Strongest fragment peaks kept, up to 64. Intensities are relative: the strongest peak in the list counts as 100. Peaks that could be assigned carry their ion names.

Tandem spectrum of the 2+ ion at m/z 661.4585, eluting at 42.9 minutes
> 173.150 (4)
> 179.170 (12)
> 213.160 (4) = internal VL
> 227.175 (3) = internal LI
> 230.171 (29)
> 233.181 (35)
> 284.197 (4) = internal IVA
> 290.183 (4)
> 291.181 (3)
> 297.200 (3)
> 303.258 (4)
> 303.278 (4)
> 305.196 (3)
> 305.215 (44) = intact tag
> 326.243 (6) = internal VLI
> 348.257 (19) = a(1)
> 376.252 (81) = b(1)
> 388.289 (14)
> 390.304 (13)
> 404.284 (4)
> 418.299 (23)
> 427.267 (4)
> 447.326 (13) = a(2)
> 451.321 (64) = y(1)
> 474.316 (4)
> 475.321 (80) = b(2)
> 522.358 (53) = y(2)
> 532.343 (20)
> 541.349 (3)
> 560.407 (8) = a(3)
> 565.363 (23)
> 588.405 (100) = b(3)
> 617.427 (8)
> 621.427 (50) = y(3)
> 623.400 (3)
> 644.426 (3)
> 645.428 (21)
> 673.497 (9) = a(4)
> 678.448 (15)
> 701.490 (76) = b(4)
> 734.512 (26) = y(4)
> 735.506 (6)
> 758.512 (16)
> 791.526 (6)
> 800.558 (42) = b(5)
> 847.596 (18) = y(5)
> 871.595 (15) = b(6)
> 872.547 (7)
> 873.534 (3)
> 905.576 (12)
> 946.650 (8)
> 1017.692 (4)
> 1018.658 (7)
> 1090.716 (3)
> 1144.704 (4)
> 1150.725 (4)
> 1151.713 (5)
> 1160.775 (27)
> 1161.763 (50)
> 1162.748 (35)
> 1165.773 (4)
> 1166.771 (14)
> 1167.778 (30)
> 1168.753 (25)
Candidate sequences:
- (+304.21)-AVLIVAK(+304.21)	0.99
Chemical formula: C50[13C]14H114N10[15N]4O14
Monoisotopic mass: 1320.8990 Da
Error: +2.6 ppm
Organism: Homo sapiens
Observed mass: 1320.902 Da

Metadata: The material is from Homo sapiens. Sample conditions: material: cells; health: childhood B cell precursor acute lymphoblastic leukemia; extract: soluble protein after heat treatment; fraction: 56. The protein sample was treated with trypsin for digestion. Run on Q Exactive HF, fragmented with HCD.